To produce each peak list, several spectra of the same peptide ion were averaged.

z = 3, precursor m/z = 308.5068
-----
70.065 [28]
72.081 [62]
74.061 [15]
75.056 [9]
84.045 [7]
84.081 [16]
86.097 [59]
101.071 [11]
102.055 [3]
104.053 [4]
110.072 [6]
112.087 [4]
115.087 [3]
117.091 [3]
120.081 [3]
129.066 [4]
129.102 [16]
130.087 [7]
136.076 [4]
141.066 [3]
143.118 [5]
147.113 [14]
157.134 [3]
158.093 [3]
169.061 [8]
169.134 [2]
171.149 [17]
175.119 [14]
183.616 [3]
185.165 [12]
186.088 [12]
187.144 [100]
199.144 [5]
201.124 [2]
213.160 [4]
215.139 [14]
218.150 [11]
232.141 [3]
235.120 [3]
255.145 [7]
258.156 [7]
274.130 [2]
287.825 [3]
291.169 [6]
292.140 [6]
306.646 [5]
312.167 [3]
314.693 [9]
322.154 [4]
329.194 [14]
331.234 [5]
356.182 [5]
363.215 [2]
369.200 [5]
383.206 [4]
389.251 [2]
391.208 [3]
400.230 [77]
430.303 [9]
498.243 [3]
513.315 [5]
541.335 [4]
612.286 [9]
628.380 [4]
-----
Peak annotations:
| m/z | ion |
|---|---|
| 72.081 | V immonium |
| 86.097 | L/I immonium |
| 175.119 | y1 |
| 185.165 | a2 |
| 612.286 | y5 |
| 84.045 | E-H2O immonium |
| 110.072 | H immonium |
| 356.182 | y6++ |
| 369.200 | y3 |
| 306.646 | y5++ |
| 213.160 | b2 |
| 112.087 | R-NH3 immonium |
| 498.243 | y4 |
| 158.093 | y1-NH3 |
| 102.055 | E immonium |
| 232.141 | y2 |
Leading candidate: LVVNEHGR - firm
Mods: none; Chemical formula: C39H66N14O12; Cleavages seen: 6 of 7; Source protein: Uncharacterized HTH-type transcriptional regulator YeiE (yeiE, P0ACR4); Residues: 57-64; Protein's organism: Escherichia coli; Residues the ladder does not order: L1-V2

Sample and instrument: organism=Escherichia coli. The fragments were produced by HCD.